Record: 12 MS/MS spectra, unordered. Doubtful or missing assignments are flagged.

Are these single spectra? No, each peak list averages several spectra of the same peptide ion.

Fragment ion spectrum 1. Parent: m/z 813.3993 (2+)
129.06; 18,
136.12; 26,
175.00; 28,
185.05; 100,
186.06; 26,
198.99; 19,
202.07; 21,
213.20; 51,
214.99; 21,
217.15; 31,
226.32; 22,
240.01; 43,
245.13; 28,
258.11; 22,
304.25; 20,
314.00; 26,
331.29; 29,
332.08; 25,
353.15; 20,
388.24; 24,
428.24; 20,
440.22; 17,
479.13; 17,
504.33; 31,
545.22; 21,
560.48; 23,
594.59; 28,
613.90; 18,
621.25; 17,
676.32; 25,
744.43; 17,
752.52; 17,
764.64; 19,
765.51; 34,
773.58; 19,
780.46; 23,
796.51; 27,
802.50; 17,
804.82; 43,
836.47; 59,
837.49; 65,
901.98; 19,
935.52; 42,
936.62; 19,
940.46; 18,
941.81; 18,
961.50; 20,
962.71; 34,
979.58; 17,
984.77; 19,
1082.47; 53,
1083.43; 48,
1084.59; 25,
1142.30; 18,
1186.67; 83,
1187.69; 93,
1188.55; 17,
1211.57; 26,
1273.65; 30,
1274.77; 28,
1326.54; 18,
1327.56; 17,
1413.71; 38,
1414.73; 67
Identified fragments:
129.06: y1-18
213.20: b2
258.11: y2-17
388.24: y3
765.51: y6
804.82: parent-18^2+
836.47: y7
935.52: y8
936.62: y8 iso1
1082.47: y9
1211.57: y10
1326.54: y11
1327.56: y11 iso1
1413.71: y12
Putative peptide: LVSN(+0.98)EFVAMMDLQK
Conf.: 99%
Mods: deamidation on N4; Organism: Escherichia coli

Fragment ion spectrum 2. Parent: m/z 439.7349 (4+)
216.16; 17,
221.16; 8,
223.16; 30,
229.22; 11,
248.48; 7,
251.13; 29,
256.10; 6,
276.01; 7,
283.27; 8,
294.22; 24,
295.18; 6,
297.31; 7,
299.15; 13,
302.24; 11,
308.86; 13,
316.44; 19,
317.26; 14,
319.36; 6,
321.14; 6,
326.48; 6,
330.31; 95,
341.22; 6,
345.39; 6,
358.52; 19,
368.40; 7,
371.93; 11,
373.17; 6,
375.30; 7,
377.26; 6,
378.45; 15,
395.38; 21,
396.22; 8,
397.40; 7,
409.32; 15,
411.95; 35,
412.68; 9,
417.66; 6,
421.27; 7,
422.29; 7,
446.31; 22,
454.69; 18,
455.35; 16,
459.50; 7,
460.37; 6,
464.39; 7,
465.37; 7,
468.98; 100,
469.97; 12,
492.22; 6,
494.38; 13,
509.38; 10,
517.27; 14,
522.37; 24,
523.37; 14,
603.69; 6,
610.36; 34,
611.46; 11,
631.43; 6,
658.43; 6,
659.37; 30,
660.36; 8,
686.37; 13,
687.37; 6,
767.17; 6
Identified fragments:
223.16: a2
251.13: b2
294.22: y2
330.31: b6^2+
377.26: y3-18
395.38: y3
409.32: b4
411.95: b7^2+
468.98: b8^2+
494.38: a5
509.38: y4
517.27: b9^2+
522.37: b5
610.36: y5
611.46: y5 iso1
659.37: b6
660.36: b6 iso1
Putative peptide: HITGLHYNPITNTFK
Conf.: 99%
Mods: none; Organism: Escherichia coli

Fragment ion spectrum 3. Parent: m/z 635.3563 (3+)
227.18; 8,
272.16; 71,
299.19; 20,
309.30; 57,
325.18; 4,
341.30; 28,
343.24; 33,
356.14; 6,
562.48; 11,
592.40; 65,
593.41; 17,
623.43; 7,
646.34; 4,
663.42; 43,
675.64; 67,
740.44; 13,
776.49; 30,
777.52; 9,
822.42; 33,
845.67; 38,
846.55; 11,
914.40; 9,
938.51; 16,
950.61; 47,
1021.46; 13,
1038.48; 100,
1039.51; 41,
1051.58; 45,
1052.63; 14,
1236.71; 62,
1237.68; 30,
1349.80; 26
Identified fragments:
272.16: b3
343.24: a4
675.64: y13^2+
776.49: y7
777.52: y7 iso1
845.67: y17^2+
950.61: y9
1051.58: y10
1052.63: y10 iso1
1236.71: y12
1237.68: y12 iso1
1349.80: y13
Putative peptide: DVGVAIIGQTSSL(+6.02)APADKR
Conf.: 90%
Mods: a heavy SILAC label on L13; Organism: Escherichia coli

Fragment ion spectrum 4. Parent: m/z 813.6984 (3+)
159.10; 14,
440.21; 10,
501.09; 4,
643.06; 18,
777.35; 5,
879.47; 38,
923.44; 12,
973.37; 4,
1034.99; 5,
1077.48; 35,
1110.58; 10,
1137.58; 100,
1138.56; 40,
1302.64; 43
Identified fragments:
159.10: imm. W
440.21: b8^2+ or a4
643.06: y14-18^2+
879.47: b8
973.37: y10-17
1034.99: y21^2+
1077.48: y11
1137.58: b10
1138.56: b10 iso1
1302.64: y14
Putative peptide: DVRPPAGWEEPGASNNSGDN(+0.98)GSPK
Conf.: 45%
Other candidates: DVRPPAGWEEPGASN(+0.98)NSGDNGSPK, 10%; DVRPPAGWEEPGASNN(+0.98)SGDNGSPK, 5%

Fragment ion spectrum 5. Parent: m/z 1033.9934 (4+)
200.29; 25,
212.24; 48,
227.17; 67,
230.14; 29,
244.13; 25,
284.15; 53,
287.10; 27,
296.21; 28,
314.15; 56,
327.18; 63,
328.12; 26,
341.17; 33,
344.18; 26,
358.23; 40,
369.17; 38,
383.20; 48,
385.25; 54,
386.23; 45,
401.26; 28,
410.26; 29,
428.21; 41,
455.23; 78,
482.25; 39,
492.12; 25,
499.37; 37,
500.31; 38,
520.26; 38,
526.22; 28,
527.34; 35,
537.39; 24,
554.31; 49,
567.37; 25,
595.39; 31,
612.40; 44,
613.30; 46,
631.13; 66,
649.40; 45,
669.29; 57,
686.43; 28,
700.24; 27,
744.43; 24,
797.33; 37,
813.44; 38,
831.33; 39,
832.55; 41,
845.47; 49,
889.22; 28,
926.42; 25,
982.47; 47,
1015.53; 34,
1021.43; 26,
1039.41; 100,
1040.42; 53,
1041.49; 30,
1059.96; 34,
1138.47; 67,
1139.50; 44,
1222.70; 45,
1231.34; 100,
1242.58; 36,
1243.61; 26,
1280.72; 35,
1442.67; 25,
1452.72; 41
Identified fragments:
227.17: b2
284.15: y2
341.17: b3
385.25: y3
500.31: y4
520.26: y9^2+
612.40: b6
845.47: y7
982.47: y8
1021.43: y9-18
1039.41: y9
1040.42: y9 iso1
1138.47: y10
1139.50: y10 iso1
1231.34: y22^2+
1242.58: b12-18
1280.72: y23^2+
1442.67: b14-18
1452.72: y13
Putative peptide: IINN(+0.98)GVPESSFTLSIVPNDQVDQPDSQVVGHC(+57.02)ANDTHK
Conf.: 85%
Mods: deamidation on N4 and carbamidomethylation on C32; Organism: Escherichia coli

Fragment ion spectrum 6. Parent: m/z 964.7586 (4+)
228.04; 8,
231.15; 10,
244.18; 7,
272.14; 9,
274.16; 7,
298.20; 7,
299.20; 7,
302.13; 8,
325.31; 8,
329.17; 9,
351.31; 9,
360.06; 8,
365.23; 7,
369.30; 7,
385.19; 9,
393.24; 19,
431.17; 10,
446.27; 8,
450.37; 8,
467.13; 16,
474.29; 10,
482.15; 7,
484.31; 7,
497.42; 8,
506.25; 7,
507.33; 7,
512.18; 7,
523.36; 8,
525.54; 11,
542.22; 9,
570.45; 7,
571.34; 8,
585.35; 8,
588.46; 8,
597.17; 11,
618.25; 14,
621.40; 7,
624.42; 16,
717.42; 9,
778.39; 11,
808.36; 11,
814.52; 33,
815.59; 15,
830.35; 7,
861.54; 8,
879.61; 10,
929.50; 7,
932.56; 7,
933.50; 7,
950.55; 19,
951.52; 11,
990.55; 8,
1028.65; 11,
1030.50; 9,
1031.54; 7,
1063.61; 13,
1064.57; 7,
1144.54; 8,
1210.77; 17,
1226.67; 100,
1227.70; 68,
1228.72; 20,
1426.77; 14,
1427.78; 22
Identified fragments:
274.16: y5^2+
329.17: y3-18
365.23: a4
393.24: b4
446.27: y4
506.25: b5
618.25: y6
717.42: y7
778.39: b9
814.52: y8
815.59: y8 iso1
879.61: b10
932.56: b11-18
950.55: b11
951.52: b11 iso1
1028.65: y10
1063.61: b12
1064.57: b12 iso1
1210.77: b13
Putative peptide: AIAHLGGSATAIFPAGGATGEHLVSLLADEN(+0.98)VPVATVEAK
Conf.: 90%
Mods: deamidation on N31; Organism: Escherichia coli

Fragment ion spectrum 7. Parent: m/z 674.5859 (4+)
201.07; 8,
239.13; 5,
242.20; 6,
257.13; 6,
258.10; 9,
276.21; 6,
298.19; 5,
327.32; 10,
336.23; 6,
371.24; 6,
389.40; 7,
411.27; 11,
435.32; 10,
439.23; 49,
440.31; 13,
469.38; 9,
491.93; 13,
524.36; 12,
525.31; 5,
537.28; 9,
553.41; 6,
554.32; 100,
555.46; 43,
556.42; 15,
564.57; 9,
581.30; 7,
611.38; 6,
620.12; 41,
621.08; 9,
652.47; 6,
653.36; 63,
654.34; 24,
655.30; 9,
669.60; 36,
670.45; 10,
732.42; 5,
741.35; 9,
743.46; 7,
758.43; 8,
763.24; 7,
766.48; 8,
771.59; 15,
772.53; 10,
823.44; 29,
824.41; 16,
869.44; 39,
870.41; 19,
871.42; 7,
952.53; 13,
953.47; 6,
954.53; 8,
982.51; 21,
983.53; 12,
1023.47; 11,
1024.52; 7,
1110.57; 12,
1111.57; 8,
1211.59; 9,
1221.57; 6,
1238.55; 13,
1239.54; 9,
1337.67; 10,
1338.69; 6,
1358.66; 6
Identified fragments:
258.10: y2-18
276.21: y2
327.32: y5^2+
371.24: b7^2+
411.27: b4
435.32: b8^2+
439.23: y3
440.31: y3 iso1
491.93: b9^2+
524.36: b5
525.31: b5 iso1
537.28: y4-17
553.41: a6
554.32: y4
555.46: y4 iso1
581.30: b6
620.12: b11^2+
653.36: y5
654.34: y5 iso1
669.60: b12^2+
741.35: b7
766.48: y6
771.59: b14^2+
823.44: y7
824.41: y7 iso1
869.44: b8
870.41: b8 iso1
952.53: y8
953.47: y8 iso1
954.53: a9
982.51: b9
983.53: b9 iso1
1023.47: y9
1024.52: y9 iso1
1110.57: b10
1111.57: b10 iso1
1211.59: y11
1221.57: b11-17
1238.55: b11
1239.54: b11 iso1
1337.67: b12
1338.69: b12 iso1
1358.66: y12
Putative peptide: IPAEIGC(+57.02)QLQQVFGMAEGLVN(+0.98)YTR
Conf.: 99%
Mods: carbamidomethylation on C7 and deamidation on N21; Organism: Escherichia coli

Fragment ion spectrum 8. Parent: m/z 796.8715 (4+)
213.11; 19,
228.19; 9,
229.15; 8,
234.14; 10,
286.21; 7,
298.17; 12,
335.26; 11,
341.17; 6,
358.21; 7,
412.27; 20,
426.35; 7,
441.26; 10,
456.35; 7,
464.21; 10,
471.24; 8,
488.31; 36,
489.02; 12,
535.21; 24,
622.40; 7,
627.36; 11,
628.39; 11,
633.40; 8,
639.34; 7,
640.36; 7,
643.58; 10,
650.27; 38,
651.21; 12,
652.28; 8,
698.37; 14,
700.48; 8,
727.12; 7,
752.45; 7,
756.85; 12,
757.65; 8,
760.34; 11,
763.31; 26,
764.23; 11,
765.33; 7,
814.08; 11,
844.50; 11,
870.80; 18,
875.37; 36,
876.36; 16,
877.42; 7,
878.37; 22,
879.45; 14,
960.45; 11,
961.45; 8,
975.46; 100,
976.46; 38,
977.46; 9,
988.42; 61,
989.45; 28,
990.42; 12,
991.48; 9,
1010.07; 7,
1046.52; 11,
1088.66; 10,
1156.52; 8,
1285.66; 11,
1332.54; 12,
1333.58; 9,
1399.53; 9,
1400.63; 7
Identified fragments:
234.14: a2
335.26: y2
464.21: y3
488.31: y8^2+
535.21: y4
643.58: b11^2+
650.27: y5
651.21: y5 iso1
700.48: b12^2+
756.85: b13^2+
760.34: b6
763.31: y6
764.23: y6 iso1
814.08: b14^2+
870.80: b15^2+
875.37: b7
876.36: b7 iso1
878.37: y7
879.45: y7 iso1
960.45: a8
975.46: y8
976.46: y8 iso1
988.42: b8
989.45: b8 iso1
1046.52: y9
1156.52: b10
1285.66: b11
1332.54: y12
1333.58: y12 iso1
1399.53: b12
1400.63: b12 iso1
Putative peptide: NFFDHVDIPAENINLLN(+0.98)GNAPDIDAEC(+57.02)R
Conf.: 80%
Other candidates: NFFDHVDIPAENINLLNGN(+0.98)APDIDAEC(+57.02)R, 15%
Organism: Escherichia coli

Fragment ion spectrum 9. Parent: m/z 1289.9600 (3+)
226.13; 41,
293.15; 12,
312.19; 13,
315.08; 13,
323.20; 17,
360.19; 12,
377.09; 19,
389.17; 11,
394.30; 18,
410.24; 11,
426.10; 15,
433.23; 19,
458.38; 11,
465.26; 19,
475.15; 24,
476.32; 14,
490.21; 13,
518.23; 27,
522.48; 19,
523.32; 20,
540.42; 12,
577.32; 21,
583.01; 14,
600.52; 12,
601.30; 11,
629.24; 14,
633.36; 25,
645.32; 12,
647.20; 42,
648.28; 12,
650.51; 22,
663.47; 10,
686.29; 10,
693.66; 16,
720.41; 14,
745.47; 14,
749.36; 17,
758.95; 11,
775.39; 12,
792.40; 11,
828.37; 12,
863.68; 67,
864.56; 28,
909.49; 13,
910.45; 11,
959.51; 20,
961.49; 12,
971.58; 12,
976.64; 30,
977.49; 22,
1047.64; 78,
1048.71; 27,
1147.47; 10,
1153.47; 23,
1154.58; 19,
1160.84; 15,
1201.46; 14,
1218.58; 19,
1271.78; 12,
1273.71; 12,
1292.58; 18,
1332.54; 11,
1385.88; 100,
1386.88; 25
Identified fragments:
394.30: y4
465.26: b4-18
522.48: y5
650.51: y6
693.66: y13^2+
775.39: b6
863.68: y8
864.56: y8 iso1
909.49: y17^2+
976.64: y9
977.49: y9 iso1
1047.64: y10
1048.71: y10 iso1
1147.47: b9
1160.84: y11
1218.58: b10
1271.78: y12-17
1385.88: y13
1386.88: y13 iso1
Putative peptide: EQPQYEENEAIPVYDTSGPYGDPQIAINVQQGL(+6.02)AK
Conf.: 90%
Mods: a heavy SILAC label on L33; Organism: Escherichia coli

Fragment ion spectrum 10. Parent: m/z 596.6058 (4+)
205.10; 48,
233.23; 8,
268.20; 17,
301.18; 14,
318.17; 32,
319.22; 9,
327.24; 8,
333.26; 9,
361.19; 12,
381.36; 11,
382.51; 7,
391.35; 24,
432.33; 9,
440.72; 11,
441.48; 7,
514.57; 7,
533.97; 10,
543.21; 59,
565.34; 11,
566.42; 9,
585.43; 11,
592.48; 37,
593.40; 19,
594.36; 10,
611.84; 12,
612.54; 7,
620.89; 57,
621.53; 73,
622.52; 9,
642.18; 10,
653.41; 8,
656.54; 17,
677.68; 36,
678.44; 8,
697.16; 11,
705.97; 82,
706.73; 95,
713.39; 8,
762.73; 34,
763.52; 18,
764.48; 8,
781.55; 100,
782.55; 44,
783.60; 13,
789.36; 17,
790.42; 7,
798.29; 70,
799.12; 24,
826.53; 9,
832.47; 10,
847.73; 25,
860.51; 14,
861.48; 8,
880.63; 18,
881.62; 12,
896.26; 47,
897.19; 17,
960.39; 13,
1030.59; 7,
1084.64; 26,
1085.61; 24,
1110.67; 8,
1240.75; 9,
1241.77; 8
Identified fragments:
205.10: b2
301.18: y3
318.17: b3
391.35: y7^2+
514.57: y9^2+
565.34: a6 or y17^3+
585.43: y5
620.89: y12^2+
677.68: y13^2+
705.97: y14^2+
762.73: y15^2+
781.55: y7
782.55: y7 iso1
789.36: b8
790.42: b8 iso1
798.29: y16^2+
832.47: a9
847.73: y17^2+
860.51: b9
861.48: b9 iso1
880.63: y8
881.62: y8 iso1
896.26: y18^2+
960.39: y20^2+
1030.59: b11
1084.64: y10
1240.75: y12
1241.77: y12 iso1
Putative peptide: GFLFGAPVALGLGVGFVPVRKPGK
Conf.: 99%
Mods: none; Organism: Escherichia coli

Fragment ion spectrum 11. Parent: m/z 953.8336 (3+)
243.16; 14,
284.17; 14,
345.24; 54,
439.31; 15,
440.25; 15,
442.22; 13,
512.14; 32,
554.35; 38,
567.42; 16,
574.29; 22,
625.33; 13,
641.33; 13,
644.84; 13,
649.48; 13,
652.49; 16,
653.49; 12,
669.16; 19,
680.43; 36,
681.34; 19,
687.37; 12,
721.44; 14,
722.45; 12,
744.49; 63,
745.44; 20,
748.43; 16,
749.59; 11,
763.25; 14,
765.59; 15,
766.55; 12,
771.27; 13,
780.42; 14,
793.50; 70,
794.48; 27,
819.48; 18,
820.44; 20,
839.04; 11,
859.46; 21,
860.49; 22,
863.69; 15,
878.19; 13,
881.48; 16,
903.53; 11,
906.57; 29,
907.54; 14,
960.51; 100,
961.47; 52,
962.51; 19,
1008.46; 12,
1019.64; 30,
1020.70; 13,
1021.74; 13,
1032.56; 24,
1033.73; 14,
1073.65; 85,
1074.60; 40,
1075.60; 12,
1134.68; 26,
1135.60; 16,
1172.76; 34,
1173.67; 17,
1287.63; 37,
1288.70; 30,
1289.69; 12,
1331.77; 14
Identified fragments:
243.16: b2-17
345.24: y3
574.29: y5
687.37: y6
744.49: y7
745.44: y7 iso1
765.59: y14^2+
859.46: y8
863.69: y16^2+
960.51: y9
961.47: y9 iso1
1019.64: b9
1020.70: b9 iso1
1073.65: y10
1074.60: y10 iso1
1134.68: b10
1135.60: b10 iso1
1172.76: y11
1173.67: y11 iso1
1287.63: y12
1288.70: y12 iso1
Putative peptide: MKDDAIIIL(+6.02)DPVNQDVITDGLNN(+0.98)GIR
Conf.: 95%
Mods: a heavy SILAC label on L9 and deamidation on N23; Organism: Escherichia coli

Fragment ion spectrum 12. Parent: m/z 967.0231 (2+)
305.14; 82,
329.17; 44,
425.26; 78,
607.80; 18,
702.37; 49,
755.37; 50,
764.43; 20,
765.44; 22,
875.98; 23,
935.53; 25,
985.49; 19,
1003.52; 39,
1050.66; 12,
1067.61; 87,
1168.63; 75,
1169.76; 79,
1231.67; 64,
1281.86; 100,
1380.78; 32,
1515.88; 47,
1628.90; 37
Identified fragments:
305.14: y3
425.26: b4
607.80: b11-17^2+ or b11-18^2+
702.37: y7
755.37: y14^2+
765.44: b7
985.49: b9-18
1003.52: b9
1050.66: y10-17
1067.61: y10
1168.63: y11
1231.67: b11
1281.86: y12
1380.78: y13
1515.88: b14
1628.90: b15
Putative peptide: Q(-17.03)LAEQVLTHLDLNGIASK
Conf.: 99%
Mods: cyclisation to pyroglutamate on Q1; Organism: Escherichia coli

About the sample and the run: Organism(s): Escherichia coli. Precursor fragmentation: HCD. Expect fragment mass errors of up to 0.5 m/z.